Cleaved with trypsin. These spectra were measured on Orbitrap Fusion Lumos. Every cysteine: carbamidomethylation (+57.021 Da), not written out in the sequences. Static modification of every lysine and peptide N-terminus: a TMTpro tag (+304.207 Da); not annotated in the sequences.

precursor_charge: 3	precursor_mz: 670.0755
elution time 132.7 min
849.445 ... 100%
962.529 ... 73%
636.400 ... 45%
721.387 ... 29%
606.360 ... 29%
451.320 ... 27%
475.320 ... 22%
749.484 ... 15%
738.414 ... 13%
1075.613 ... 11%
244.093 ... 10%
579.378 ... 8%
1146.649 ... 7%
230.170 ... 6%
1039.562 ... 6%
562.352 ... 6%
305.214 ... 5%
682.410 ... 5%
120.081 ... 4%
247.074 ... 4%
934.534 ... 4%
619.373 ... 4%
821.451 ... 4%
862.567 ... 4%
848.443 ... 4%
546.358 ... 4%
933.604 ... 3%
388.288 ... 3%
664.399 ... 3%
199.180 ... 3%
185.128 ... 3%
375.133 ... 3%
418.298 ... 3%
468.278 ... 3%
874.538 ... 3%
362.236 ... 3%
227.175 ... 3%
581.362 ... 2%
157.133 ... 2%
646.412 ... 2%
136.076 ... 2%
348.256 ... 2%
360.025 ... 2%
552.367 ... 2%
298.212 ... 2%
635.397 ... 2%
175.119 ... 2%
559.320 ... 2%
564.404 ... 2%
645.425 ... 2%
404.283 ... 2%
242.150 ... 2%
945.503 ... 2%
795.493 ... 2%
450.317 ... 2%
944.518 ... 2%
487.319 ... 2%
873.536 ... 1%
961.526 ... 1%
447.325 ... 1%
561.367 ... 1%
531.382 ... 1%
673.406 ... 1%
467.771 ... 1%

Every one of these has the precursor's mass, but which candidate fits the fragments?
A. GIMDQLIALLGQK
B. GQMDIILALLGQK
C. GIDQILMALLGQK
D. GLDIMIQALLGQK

Option A, GIMDQLIALLGQK. In terms of matched b and y ions, the counts are 14 for A, 11 for B, 10 for C and 10 for D.

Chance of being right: 99%
Peak identities:
451.320	y1+ +K
579.378	y2+ +Q
636.400	y3+ +G
749.484	y4+ +L
862.567	y5+ +L
933.604	y6+ +A
362.236	b1+ +G
475.320	b2+ +I
606.360	b3+ +M
721.387	b4+ +D
849.445	b5+ +Q
962.529	b6+ +L
1075.613	b7+ +I
1146.649	b8+ +A
561.367	y2-H2O+
562.352	y2-NH3+
619.373	y3-NH3+
944.518	b6-H2O+
945.503	b6-NH3+
447.325	a2+
821.451	a5+
934.534	a6+
664.399	precursor-NH3+++
157.133	internal IA-CO
185.128	internal IA
199.180	internal LI-CO
227.175	internal LI
242.150	internal QL
244.093	internal DQ
247.074	internal MD
298.212	internal LIA
375.133	internal MDQ
305.214	intact tag